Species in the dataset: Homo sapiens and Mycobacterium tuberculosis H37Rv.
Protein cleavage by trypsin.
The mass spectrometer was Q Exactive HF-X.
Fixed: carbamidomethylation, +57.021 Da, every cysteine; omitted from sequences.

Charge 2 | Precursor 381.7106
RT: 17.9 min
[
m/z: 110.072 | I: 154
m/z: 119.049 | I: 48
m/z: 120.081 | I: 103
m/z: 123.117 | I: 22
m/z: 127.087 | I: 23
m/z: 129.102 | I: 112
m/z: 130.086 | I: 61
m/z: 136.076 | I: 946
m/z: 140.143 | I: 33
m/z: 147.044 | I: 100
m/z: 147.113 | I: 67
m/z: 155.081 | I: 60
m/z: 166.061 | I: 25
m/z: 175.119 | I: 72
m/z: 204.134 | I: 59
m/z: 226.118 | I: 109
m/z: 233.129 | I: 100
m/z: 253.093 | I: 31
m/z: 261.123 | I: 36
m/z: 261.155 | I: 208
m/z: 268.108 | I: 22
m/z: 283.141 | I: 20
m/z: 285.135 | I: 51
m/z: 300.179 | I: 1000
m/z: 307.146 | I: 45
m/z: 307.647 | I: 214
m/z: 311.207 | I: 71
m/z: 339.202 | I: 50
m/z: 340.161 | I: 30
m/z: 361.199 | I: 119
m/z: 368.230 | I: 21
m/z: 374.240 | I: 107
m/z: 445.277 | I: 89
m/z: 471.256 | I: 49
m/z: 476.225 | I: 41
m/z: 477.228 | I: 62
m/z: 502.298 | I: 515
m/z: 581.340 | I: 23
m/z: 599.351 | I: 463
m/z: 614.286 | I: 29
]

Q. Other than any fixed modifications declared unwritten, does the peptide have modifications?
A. None.

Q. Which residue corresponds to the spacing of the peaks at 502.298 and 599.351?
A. They sit 97.053 apart, and that matches proline (P) (residue mass 97.053).

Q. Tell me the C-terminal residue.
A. Lysine (K).

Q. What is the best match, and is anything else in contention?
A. YPGAIGGK
Match probability: 98%

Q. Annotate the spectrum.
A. internal PG-CO = 127.087, y1-H2O = 129.102, y1-NH3 = 130.086, imm(Y) = 136.076, y1 = 147.113, internal PG = 155.081, y2 = 204.134, internal PGA = 226.118, a2 = 233.129, b2 = 261.123, y3 = 261.155, y7(2+) = 300.179, internal PGAI = 339.202, y4 = 374.240, y5 = 445.277, y6 = 502.298, y7 = 599.351

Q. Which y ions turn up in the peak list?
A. y1, y2, y3, y4, y5, y6 and y7.

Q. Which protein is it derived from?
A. D-alanyl-D-alanine carboxypeptidase DacB2 (dacB2, I6Y204, Mycobacterium tuberculosis), residues 223 to 230; the same sequence is also encoded elsewhere (other genes: 1).

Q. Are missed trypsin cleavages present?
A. No missed cleavages.

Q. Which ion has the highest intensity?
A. m/z 300.179: y7(2+), the last 7 residues (PGAIGGK), charge 2+.